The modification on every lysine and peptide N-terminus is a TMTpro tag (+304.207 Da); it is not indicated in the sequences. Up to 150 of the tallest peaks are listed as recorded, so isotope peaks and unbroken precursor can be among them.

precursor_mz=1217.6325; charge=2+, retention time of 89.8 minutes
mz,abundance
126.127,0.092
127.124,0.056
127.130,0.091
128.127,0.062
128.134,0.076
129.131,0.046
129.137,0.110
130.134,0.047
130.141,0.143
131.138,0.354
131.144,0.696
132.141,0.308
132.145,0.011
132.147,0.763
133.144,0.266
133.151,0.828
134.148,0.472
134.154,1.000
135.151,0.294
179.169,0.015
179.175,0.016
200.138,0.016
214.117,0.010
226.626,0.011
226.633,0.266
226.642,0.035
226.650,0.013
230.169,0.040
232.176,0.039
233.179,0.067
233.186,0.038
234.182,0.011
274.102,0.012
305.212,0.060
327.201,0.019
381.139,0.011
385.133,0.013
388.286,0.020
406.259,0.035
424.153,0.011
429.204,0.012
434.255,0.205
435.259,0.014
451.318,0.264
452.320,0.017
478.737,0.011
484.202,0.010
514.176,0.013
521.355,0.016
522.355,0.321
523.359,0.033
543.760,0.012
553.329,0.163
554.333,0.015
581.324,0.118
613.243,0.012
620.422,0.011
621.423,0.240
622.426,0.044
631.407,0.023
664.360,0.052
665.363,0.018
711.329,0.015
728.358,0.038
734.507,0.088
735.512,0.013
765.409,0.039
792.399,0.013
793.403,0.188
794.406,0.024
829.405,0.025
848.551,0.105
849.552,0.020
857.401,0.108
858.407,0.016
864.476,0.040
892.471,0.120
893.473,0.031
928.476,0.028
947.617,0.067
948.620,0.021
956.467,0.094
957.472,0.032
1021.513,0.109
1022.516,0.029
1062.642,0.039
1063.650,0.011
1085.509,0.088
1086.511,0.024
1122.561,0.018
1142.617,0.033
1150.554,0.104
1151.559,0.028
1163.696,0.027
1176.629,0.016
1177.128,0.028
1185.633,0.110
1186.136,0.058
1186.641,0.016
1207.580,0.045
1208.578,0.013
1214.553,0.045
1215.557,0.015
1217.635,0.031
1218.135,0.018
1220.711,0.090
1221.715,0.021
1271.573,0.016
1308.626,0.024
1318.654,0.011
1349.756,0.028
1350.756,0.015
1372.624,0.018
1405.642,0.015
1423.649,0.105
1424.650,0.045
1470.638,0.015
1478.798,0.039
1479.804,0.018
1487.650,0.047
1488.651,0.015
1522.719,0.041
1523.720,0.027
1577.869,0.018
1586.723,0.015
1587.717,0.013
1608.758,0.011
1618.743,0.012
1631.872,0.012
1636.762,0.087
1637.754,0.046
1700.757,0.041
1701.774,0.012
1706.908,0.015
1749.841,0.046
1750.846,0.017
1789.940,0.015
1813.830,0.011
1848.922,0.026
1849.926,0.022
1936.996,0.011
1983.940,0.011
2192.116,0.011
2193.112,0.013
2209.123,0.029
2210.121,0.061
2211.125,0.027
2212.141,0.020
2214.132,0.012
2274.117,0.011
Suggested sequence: EFM[Oxidation]EVEEGTDVNIVAK
Chance of being right: 0.99
Bonds covered: 15 of 15; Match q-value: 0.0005; Taxon: Mus musculus; Neutral mass: 2433.250 Da
Peaks accounted for: 451.318 -> y1, 522.355 -> y2, 621.423 -> y3, 734.507 -> y4, 848.551 -> y5, 947.617 -> y6, 1062.642 -> y7, 1163.696 -> y8, 1220.711 -> y9, 1349.756 -> y10, 1478.798 -> y11, 1577.869 -> y12, 1706.908 -> y13, 434.255 -> b1, 581.324 -> b2, 728.358 -> b3, 857.401 -> b4, 956.467 -> b5, 1085.509 -> b6, 1214.553 -> b7, 1271.573 -> b8, 1372.624 -> b9, 1487.650 -> b10, 1586.723 -> b11, 1700.757 -> b12, 1813.830 -> b13, 1983.940 -> b15, 1789.940 -> y14-CH4SO, 1936.996 -> y15-CH4SO, 664.360 -> b3-CH4SO, 793.403 -> b4-CH4SO, 892.471 -> b5-CH4SO, 1021.513 -> b6-CH4SO, 1150.554 -> b7-CH4SO, 1207.580 -> b8-CH4SO, 1308.626 -> b9-CH4SO, 1423.649 -> b10-CH4SO, 1522.719 -> b11-CH4SO, 1636.762 -> b12-CH4SO, 1749.841 -> b13-CH4SO, 1848.922 -> b14-CH4SO, 406.259 -> a1, 553.329 -> a2, 829.405 -> a4, 928.476 -> a5, 1185.633 -> precursor-CH4SO++, 1217.635 -> precursor++, 214.117 -> int VN, 274.102 -> int GTD, 327.201 -> int VNI, 424.153 -> int FM[Oxidation]E, 305.212 -> intact tag, 126.127 -> reporter, 127.124 -> reporter, 127.130 -> reporter, 128.127 -> reporter, 128.134 -> reporter, 129.131 -> reporter, 129.137 -> reporter, 130.134 -> reporter, 130.141 -> reporter, 131.138 -> reporter, 131.144 -> reporter, 132.141 -> reporter, 132.145 -> reporter, 132.147 -> reporter, 133.144 -> reporter, 133.151 -> reporter, 134.148 -> reporter, 134.154 -> reporter, 135.151 -> reporter, 435.259 -> b1 isotope, 452.320 -> y1 isotope, 523.359 -> y2 isotope, 554.333 -> a2 isotope, 622.426 -> y3 isotope, 665.363 -> b3-CH4SO isotope, 735.512 -> y4 isotope, 794.406 -> b4-CH4SO isotope, 849.552 -> y5 isotope, 858.407 -> b4 isotope, 893.473 -> b5-CH4SO isotope, 948.620 -> y6 isotope, 957.472 -> b5 isotope, 1022.516 -> b6-CH4SO isotope, 1063.650 -> y7 isotope, 1086.511 -> b6 isotope, 1151.559 -> b7-CH4SO isotope, 1186.136 -> precursor-CH4SO++ isotope, 1186.641 -> precursor-CH4SO++ 2nd isotope, 1208.578 -> b8-CH4SO isotope, 1215.557 -> b7 isotope, 1218.135 -> precursor++ isotope, 1221.715 -> y9 isotope, 1350.756 -> y10 isotope, 1424.650 -> b10-CH4SO isotope, 1479.804 -> y11 isotope, 1488.651 -> b10 isotope, 1523.720 -> b11-CH4SO isotope, 1587.717 -> b11 isotope, 1637.754 -> b12-CH4SO isotope, 1701.774 -> b12 isotope, 1750.846 -> b13-CH4SO isotope, 1849.926 -> b14-CH4SO isotope

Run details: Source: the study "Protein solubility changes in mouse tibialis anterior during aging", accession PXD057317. organism=Mus musculus. The sample: material: tibialis anterior muscle; fraction: 54. Cleaved with trypsin. Mass spectrometer Orbitrap Exploris 480, fragmentation HCD.